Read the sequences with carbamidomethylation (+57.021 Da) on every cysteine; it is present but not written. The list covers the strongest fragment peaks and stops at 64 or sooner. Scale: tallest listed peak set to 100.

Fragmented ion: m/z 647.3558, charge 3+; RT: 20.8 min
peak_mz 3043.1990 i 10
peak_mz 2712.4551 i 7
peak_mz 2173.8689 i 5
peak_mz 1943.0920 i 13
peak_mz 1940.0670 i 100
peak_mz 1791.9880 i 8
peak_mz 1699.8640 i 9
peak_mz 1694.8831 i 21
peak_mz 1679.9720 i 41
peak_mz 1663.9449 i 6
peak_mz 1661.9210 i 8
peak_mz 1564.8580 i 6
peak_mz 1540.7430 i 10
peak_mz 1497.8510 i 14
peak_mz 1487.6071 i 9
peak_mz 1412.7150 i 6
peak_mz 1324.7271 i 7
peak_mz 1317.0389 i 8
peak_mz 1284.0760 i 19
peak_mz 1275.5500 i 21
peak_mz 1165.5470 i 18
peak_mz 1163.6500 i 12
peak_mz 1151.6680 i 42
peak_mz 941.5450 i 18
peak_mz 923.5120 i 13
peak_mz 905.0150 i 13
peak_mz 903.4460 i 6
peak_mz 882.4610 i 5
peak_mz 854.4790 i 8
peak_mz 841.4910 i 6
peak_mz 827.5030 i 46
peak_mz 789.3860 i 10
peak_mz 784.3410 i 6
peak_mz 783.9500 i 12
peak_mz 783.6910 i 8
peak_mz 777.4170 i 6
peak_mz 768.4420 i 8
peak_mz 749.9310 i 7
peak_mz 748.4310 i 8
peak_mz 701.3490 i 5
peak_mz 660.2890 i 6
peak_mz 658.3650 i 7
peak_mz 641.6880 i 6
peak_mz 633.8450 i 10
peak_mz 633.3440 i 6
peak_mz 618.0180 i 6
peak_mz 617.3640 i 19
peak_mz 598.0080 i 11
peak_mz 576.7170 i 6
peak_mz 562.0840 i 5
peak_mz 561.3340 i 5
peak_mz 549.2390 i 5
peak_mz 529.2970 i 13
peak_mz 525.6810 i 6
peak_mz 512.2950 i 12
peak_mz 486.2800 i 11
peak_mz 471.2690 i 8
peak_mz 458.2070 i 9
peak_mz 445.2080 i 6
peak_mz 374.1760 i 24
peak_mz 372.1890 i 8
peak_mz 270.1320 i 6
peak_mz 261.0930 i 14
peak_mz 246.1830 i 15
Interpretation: MEIATKDPLNPIKQDVK
Confidence: high, 99%
Molecular formula: C85H146N22O27S | Monoisotopic mass: 1939.0448 Da | Error: +0.4 ppm | Share of listed intensity explained: 52% | Bonds covered: 9 of 16 | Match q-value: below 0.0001 | From protein: Inorganic pyrophosphatase (PPA1, Q15181) | Position in protein: 58-74 | Organism: Homo sapiens
Peak identities:
peak_mz 3043.1990 i 10 ion ?
peak_mz 2712.4551 i 7 ion ?
peak_mz 2173.8689 i 5 ion ?
peak_mz 1943.0920 i 13 ion ?
peak_mz 1940.0670 i 100 ion p
peak_mz 1791.9880 i 8 ion y16-NH3
peak_mz 1699.8640 i 9 ion ?
peak_mz 1694.8831 i 21 ion b15
peak_mz 1679.9720 i 41 ion y15
peak_mz 1663.9449 i 6 ion ?
peak_mz 1661.9210 i 8 ion ?
peak_mz 1564.8580 i 6 ion ?
peak_mz 1540.7430 i 10 ion ?
peak_mz 1497.8510 i 14 ion ?
peak_mz 1487.6071 i 9 ion ?
peak_mz 1412.7150 i 6 ion ?
peak_mz 1324.7271 i 7 ion ?
peak_mz 1317.0389 i 8 ion ?
peak_mz 1284.0760 i 19 ion ?
peak_mz 1275.5500 i 21 ion ?
peak_mz 1165.5470 i 18 ion ?
peak_mz 1163.6500 i 12 ion ?
peak_mz 1151.6680 i 42 ion y10
peak_mz 941.5450 i 18 ion y8
peak_mz 923.5120 i 13 ion ?
peak_mz 905.0150 i 13 ion y16^2
peak_mz 903.4460 i 6 ion ?
peak_mz 882.4610 i 5 ion ?
peak_mz 854.4790 i 8 ion ?
peak_mz 841.4910 i 6 ion ?
peak_mz 827.5030 i 46 ion y7
peak_mz 789.3860 i 10 ion b7
peak_mz 784.3410 i 6 ion ?
peak_mz 783.9500 i 12 ion y14^2
peak_mz 783.6910 i 8 ion ?
peak_mz 777.4170 i 6 ion ?
peak_mz 768.4420 i 8 ion ?
peak_mz 749.9310 i 7 ion ?
peak_mz 748.4310 i 8 ion y13^2
peak_mz 701.3490 i 5 ion ?
peak_mz 660.2890 i 6 ion ?
peak_mz 658.3650 i 7 ion ?
peak_mz 641.6880 i 6 ion p-NH3^3
peak_mz 633.8450 i 10 ion ?
peak_mz 633.3440 i 6 ion ?
peak_mz 618.0180 i 6 ion ?
peak_mz 617.3640 i 19 ion y5
peak_mz 598.0080 i 11 ion ?
peak_mz 576.7170 i 6 ion ?
peak_mz 562.0840 i 5 ion ?
peak_mz 561.3340 i 5 ion ?
peak_mz 549.2390 i 5 ion ?
peak_mz 529.2970 i 13 ion ?
peak_mz 525.6810 i 6 ion ?
peak_mz 512.2950 i 12 ion ?
peak_mz 486.2800 i 11 ion ?
peak_mz 471.2690 i 8 ion y8^2
peak_mz 458.2070 i 9 ion ?
peak_mz 445.2080 i 6 ion b4
peak_mz 374.1760 i 24 ion b3
peak_mz 372.1890 i 8 ion internal-KQD
peak_mz 270.1320 i 6 ion ?
peak_mz 261.0930 i 14 ion b2
peak_mz 246.1830 i 15 ion y2

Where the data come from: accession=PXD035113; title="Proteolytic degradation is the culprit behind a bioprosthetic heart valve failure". Organism(s): Homo sapiens. Leaflet tissue homogenised in T-PER with protease inhibitors, acetone precipitation, urea, DTT/iodoacetamide, trypsin digestion, C18 ZipTip desalting; nanoUHPLC C18 (Bruker Fifteen column), timsTOF Pro DDA-PASEF, positive mode. Protease for the digest: trypsin.